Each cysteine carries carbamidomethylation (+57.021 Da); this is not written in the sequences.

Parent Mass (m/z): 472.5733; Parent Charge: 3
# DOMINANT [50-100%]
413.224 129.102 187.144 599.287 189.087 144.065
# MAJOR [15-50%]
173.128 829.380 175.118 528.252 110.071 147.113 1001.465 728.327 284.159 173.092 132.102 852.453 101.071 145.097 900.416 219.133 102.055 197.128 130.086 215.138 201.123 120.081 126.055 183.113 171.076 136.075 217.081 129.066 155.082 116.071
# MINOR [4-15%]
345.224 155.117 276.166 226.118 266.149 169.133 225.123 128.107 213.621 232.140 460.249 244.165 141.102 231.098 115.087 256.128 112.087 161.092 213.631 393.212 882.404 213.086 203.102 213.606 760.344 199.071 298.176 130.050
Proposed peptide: LSTLTATEAN[+0.9840]HTR [0.99]
Modified residues: deamidation on N10; Molecular formula: C58H98N18O23; Error: -5.0 ppm; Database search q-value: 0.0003; Source protein: Nucleolar protein 14 (Nop14, Q8R3N1); Position in protein: 675-687; Residues whose order the peaks leave open: L1-S2, T3-L4
Fragment matches:
* 413.224 = y3
* 599.287 = y5
* 173.128 = a2
* 829.380 = y7
* 175.118 = y1
* 528.252 = y4
* 110.071 = H immonium
* 1001.465 = y9
* 728.327 = y6
* 284.159 = b3-H2O
* 900.416 = y8
* 102.055 = E immonium
* 201.123 = b2
* 183.113 = b2-H2O
* 276.166 = y2
* 112.087 = R-NH3 immonium
* 882.404 = y8-H2O

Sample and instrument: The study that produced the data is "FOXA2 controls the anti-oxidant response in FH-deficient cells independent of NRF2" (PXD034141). Taxon: Mus musculus. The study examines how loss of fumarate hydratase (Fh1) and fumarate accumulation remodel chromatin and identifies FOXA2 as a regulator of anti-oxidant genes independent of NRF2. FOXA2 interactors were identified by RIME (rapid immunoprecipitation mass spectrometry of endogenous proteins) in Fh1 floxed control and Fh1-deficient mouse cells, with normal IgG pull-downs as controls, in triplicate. Sample conditions: strain: Fh1-/- clone 1 cell line; material: cells; genotype: Fh1 knockout; time: 48 hours culture; extract: RIME immunoprecipitation, on-bead tryptic digest. enzyme=trypsin. Instrument: Q Exactive HF, HCD.